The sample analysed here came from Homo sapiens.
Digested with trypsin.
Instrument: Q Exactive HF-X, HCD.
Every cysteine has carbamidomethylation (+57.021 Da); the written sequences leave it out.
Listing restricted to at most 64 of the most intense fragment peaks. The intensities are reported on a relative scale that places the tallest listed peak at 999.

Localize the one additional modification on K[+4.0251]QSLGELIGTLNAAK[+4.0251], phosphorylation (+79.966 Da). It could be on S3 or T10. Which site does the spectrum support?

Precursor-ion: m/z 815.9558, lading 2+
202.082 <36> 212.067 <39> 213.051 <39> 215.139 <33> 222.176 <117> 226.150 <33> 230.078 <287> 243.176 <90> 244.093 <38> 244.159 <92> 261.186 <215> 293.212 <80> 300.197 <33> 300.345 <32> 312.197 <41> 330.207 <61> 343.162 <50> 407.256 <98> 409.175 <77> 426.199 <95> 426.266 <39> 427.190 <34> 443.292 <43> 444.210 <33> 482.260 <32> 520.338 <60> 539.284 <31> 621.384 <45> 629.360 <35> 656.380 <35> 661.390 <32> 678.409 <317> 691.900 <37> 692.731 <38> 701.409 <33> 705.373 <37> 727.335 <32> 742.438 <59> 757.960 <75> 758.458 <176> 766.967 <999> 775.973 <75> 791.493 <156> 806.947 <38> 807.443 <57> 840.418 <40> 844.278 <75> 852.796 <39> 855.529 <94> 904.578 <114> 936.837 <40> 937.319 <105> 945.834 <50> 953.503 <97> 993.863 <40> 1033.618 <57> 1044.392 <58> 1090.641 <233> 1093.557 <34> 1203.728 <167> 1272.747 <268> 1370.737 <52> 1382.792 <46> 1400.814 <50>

The peptide is K[+4.0251]QS[+79.9663]LGELIGTLNAAK[+4.0251], with the modification on S3. The modification must be on S3, not on T10, to fit y(7)+ at 678.409, y(11)+ at 1090.641 and y(12)+ at 1203.728.

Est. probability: 99%
Fragment matches: 215.139 int(TL), 222.176 y(2)+, 243.176 b(2)-H2O+, 244.159 b(2)-NH3+, 261.186 b(2)+, 293.212 y(3)+, 330.207 b(3)-H3PO4+, 407.256 y(4)+, 443.292 b(4)-H3PO4+, 520.338 y(5)+, 621.384 y(6)+, 629.360 b(6)-H3PO4+, 656.380 b(13)-H3PO4++, 678.409 y(7)+, 691.900 b(14)-H3PO4++, 705.373 b(13)++, 727.335 b(6)+, 742.438 b(7)-H3PO4+, 766.967 p-H3PO4++, 791.493 y(8)+, 806.947 p-H2O++, 807.443 p-NH3++, 840.418 b(7)+, 855.529 b(8)-H3PO4+, 904.578 y(9)+, 953.503 b(8)+, 1033.618 y(10)+, 1090.641 y(11)+, 1093.557 b(10)-H2O+, 1203.728 y(12)+, 1272.747 y(13)-H3PO4+, 1370.737 y(13)+, 1382.792 b(14)-H3PO4+, 1400.814 y(14)-H3PO4+